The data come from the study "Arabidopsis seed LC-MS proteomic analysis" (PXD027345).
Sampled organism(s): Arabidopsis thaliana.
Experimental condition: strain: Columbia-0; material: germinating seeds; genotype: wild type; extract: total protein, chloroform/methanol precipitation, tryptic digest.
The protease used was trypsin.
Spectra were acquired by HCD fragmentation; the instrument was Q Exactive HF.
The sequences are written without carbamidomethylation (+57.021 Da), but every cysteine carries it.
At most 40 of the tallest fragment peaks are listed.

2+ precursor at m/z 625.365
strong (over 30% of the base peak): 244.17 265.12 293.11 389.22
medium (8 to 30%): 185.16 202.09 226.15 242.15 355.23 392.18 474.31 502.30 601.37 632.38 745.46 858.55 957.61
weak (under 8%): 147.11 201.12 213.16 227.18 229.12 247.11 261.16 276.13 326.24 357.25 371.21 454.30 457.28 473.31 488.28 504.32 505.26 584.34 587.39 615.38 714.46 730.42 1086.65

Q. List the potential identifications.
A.
1) YEVILQFIPK	0.99

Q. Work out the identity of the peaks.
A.
147.11: y1
185.16: internal VI-CO
201.12: internal EV-CO
213.16: internal VI
226.15: y2-H2O
227.18: internal IL
229.12: internal EV
242.15: internal LQ
244.17: y2
261.16: internal FI
265.12: a2
276.13: internal QF
293.11: b2
326.24: internal VIL
355.23: internal ILQ
357.25: y3
389.22: internal LQF
392.18: b3
454.30: internal VILQ
502.30: internal ILQF
504.32: y4
505.26: b4
632.38: y5
745.46: y6
858.55: y7
957.61: y8
1086.65: y9

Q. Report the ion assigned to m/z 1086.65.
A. The peak at m/z 1086.65 is the ion y9, which here means the last 9 residues (EVILQFIPK), charge 1+.

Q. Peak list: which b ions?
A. b2, b3 and b4.

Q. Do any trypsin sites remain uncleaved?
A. No site was missed.